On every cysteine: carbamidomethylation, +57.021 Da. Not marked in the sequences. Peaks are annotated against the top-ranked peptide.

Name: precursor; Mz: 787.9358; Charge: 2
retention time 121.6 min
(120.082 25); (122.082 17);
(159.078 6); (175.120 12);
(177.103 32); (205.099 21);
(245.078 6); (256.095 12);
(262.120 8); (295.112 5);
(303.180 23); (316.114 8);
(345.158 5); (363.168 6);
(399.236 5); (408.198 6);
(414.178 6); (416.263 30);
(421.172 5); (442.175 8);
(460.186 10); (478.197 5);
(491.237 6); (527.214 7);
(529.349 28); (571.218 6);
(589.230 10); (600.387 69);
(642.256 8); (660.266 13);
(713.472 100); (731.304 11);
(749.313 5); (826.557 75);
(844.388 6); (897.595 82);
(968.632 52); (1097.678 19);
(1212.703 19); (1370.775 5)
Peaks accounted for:
175.12 → y1+
303.18 → y3+
416.26 → y4+
529.35 → y5+
600.39 → y6+
713.47 → y7+
826.56 → y8+
897.60 → y9+
968.63 → y10+
1097.68 → y11+
1212.70 → y12+
1370.78 → y14+
205.10 → b2+
262.12 → b3+
363.17 → b4+
478.20 → b5+
749.31 → b8+
399.24 → y4-NH3+
345.16 → b4-H2O+
460.19 → b5-H2O+
589.23 → b6-H2O+
660.27 → b7-H2O+
731.30 → b8-H2O+
844.39 → b9-H2O+
177.10 → a2+
159.08 → internal-GT
245.08 → internal-DE
316.11 → internal-DEA
421.17 → internal-FGTD
120.08 → F immonium
Possible sequences:
1. GFGTDEAAIIAILGAR (confidence 0.99)
Modifications: none
Chemical formula: C70H115N19O22
Calculated mass: 1573.8464 Da
Mass error: +6.8 ppm
Bond coverage: 13 of 15

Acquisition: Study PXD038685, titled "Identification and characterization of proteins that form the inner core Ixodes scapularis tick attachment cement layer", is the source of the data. Species listed for the study: Ixodes scapularis and Oryctolagus cuniculus. The protein sample was treated with trypsin for digestion. Spectra were acquired on Q Exactive HF.